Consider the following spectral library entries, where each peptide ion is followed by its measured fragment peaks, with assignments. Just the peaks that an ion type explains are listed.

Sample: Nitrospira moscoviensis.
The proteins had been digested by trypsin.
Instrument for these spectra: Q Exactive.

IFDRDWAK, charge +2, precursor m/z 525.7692
Mz: 84.081 intensity: 23 label: Imm-K-NH3
Mz: 86.097 intensity: 100 label: Imm-L/I
Mz: 120.080 intensity: 17 label: Imm-F
Mz: 129.102 intensity: 27 label: y1-H2O
Mz: 130.086 intensity: 22 label: y1-NH3
Mz: 147.112 intensity: 20 label: y1
Mz: 218.149 intensity: 12 label: y2
Mz: 233.164 intensity: 15 label: a2
Mz: 647.312 intensity: 12 label: b5
Mz: 790.373 intensity: 11 label: y6
Mz: 937.438 intensity: 15 label: y7
Confidence: secure

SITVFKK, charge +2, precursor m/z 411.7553
Mz: 60.045 intensity: 5 label: a1
Mz: 72.081 intensity: 6 label: Imm-V
Mz: 74.060 intensity: 3 label: Imm-T
Mz: 84.081 intensity: 12 label: Imm-K-NH3
Mz: 86.097 intensity: 31 label: Imm-L/I
Mz: 120.080 intensity: 4 label: Imm-F
Mz: 129.102 intensity: 32 label: y1-H2O
Mz: 130.086 intensity: 4 label: y1-NH3
Mz: 147.112 intensity: 6 label: y1
Mz: 173.127 intensity: 100 label: a2
Mz: 201.122 intensity: 19 label: b2
Mz: 258.177 intensity: 2 label: y2-NH3
Mz: 275.206 intensity: 6 label: y2
Mz: 276.168 intensity: 16 label: int. FK
Mz: 302.167 intensity: 2 label: b3
Mz: 422.276 intensity: 9 label: y3
Mz: 521.339 intensity: 4 label: y4
Mz: 622.388 intensity: 15 label: y5
Confidence: secure

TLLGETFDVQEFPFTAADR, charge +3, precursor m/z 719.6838
Mz: 158.092 intensity: 5 label: y1-NH3
Mz: 173.091 intensity: 4 label: int. TA
Mz: 175.118 intensity: 43 label: y1
Mz: 187.070 intensity: 5 label: int. GE
Mz: 187.143 intensity: 43 label: a2
Mz: 197.127 intensity: 4 label: b2-H2O
Mz: 215.138 intensity: 34 label: b2
Mz: 217.132 intensity: 18 label: int. FP-CO
Mz: 221.127 intensity: 4 label: int. TF-CO
Mz: 228.133 intensity: 7 label: int. VQ
Mz: 240.097 intensity: 5 label: int. QE-H2O
Mz: 245.127 intensity: 10 label: int. FP
Mz: 249.121 intensity: 7 label: int. TF
Mz: 258.107 intensity: 14 label: int. QE
Mz: 288.117 intensity: 6 label: int. GET
Mz: 300.154 intensity: 9 label: int. LGE
Mz: 346.175 intensity: 5 label: int. PFT
Mz: 361.183 intensity: 6 label: y3
Mz: 364.148 intensity: 9 label: int. TFD
Mz: 380.191 intensity: 8 label: y7-H2O++
Mz: 389.196 intensity: 14 label: y7++
Mz: 401.201 intensity: 5 label: int. LGET
Mz: 432.219 intensity: 11 label: y4
Mz: 514.285 intensity: 6 label: b5
Mz: 533.265 intensity: 27 label: y5
Mz: 603.275 intensity: 4 label: int. PFTAAD
Mz: 615.336 intensity: 4 label: b6
Mz: 662.322 intensity: 4 label: y6-H2O
Mz: 680.333 intensity: 22 label: y6
Mz: 759.378 intensity: 4 label: y7-H2O
Mz: 760.361 intensity: 5 label: y7-NH3
Mz: 777.385 intensity: 100 label: y7
Mz: 877.425 intensity: 13 label: b8
Mz: 924.451 intensity: 19 label: y8
Mz: 1053.494 intensity: 16 label: y9
Mz: 1181.552 intensity: 7 label: y10
Confidence: secure